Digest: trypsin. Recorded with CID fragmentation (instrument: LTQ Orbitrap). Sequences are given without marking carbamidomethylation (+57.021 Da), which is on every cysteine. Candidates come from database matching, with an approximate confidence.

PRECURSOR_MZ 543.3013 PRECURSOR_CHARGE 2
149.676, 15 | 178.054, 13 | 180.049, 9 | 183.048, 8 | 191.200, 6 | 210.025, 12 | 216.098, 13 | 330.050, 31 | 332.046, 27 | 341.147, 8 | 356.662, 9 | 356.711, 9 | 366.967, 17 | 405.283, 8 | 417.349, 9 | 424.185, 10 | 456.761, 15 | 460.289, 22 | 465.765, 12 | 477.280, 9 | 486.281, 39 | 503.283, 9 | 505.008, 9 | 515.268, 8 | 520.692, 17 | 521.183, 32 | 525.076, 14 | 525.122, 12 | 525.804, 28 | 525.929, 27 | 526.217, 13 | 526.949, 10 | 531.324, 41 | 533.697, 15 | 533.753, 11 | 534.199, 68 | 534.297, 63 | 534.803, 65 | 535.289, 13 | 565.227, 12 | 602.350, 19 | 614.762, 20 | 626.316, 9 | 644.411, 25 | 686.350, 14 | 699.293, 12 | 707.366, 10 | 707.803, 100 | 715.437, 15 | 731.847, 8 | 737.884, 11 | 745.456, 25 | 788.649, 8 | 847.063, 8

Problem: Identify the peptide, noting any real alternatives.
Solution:
  NPETIATAIR (confidence 99%)

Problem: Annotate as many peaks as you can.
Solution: y4 at 460.289; y5 at 531.324; y6 at 644.411; y7 at 745.456; y9²⁺ at 486.281; b3 at 341.147; b6 at 626.316; y9-H2O²⁺ at 477.280; b4-H2O at 424.185; precursor-H2O²⁺ at 534.297; precursor-H2O²⁺ M+1 at 534.803

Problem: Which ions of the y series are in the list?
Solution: y4, y5, y6, y7 and y9.

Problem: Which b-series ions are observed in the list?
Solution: b3 and b6.

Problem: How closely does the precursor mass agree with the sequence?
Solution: That is an error of +0.3 ppm, since the calculated m/z is 543.3011.